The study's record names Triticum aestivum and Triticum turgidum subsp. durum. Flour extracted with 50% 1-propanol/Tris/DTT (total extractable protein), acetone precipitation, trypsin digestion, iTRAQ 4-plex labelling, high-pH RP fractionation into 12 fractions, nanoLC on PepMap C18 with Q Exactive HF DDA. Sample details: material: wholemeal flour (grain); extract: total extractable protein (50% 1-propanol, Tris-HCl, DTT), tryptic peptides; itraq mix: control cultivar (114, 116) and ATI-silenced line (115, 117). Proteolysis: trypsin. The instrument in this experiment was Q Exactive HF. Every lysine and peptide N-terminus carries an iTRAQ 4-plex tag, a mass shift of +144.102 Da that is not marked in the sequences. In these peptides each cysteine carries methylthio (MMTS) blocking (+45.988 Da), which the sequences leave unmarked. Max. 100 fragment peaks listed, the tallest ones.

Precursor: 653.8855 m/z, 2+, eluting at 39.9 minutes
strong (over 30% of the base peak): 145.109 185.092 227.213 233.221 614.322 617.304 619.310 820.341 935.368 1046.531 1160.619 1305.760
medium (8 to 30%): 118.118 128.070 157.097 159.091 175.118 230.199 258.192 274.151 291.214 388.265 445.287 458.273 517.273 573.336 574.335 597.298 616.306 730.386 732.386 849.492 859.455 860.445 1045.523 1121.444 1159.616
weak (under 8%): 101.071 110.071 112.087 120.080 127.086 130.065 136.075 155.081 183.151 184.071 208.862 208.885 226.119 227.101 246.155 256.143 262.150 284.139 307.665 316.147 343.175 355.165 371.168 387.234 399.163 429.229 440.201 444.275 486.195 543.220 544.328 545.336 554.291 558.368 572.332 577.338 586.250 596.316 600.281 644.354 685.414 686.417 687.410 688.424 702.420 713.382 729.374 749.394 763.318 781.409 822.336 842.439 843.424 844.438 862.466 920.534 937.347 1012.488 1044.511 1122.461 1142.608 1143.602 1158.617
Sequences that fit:
1. ELAFGSLGPK - 0.90
Modifications: only the fixed ones
Chemical formula: C55[13C]6H99N13[15N]2O16
Share of listed intensity explained: 13%
Bond coverage: 8 of 9
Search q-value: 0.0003
Measured neutral mass: 1305.756 Da
Residues the ladder does not order: G5-S6
Assigned peaks:
y1: 291.214
y2: 388.265
y3: 445.287
y4: 558.368
y6: 702.420
y7: 849.492
y8: 920.534
b1: 274.151
b2: 387.234
b3: 458.273
b6: 749.394
b7: 862.466
b5-H2O: 644.354
a1: 246.155
immonium F: 120.080
cleaved tag: 145.109